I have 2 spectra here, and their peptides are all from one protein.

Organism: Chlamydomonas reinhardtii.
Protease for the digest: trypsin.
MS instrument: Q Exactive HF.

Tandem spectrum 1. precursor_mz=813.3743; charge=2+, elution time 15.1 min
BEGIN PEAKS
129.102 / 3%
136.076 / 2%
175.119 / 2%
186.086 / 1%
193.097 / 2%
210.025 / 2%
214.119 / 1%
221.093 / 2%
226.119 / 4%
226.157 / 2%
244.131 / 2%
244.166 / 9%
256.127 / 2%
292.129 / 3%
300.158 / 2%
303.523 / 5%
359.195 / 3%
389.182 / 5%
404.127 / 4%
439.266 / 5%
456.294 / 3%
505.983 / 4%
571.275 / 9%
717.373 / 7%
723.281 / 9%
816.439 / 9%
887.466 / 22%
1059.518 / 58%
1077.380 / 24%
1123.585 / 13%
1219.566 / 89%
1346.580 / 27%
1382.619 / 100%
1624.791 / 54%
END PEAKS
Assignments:
175.12: y1 +R
456.29: y4 +PAI
717.37: y6 +C[+57.0215]T
816.44: y7 +V
887.47: y8 +A
1059.52: y10 +GD
1219.57: y11 +C[+57.0215]
1382.62: y12 +Y
244.13: b2 +DK
439.27: y4-NH3
226.12: b2-H2O
389.18: b3-H2O
404.13: C[+57.0215]GDA internal
136.08: Imm-Y
Assignment: DKYC[+57.0215]GDAVC[+57.0215]TPAIR
Est. probability: 99%

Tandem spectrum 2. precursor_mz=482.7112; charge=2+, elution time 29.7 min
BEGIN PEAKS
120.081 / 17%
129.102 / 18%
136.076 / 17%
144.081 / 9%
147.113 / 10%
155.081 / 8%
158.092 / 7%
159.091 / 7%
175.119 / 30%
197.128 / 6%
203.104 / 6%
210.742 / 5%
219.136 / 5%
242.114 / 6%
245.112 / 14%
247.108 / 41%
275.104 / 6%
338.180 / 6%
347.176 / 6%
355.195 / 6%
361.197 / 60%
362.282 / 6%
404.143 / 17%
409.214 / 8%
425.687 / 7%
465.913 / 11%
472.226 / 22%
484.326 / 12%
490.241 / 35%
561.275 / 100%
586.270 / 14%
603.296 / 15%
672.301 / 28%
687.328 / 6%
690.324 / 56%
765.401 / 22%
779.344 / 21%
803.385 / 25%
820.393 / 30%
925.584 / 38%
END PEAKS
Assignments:
175.12: y1 +R
361.20: y2 +W
490.24: y3 +E
561.28: y4 +A
690.32: y5 +E
275.10: b2 +[-17.0265]-QY
404.14: b3 +E
158.09: y1-NH3
472.23: y3-H2O
672.30: y5-H2O
247.11: a2
136.08: Imm-Y
159.09: Imm-W
Assignment: [-17.0265]-QYEAEWR
Est. probability: 99%

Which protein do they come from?
FAD-binding domain-containing protein (CHLRE_16g690431v5, A8JAG1).

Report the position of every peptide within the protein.
DKYCGDAVCTPAIR (99-112), QYEAEWR (396-402).

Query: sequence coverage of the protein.
4%, that is 21 of 494 residues.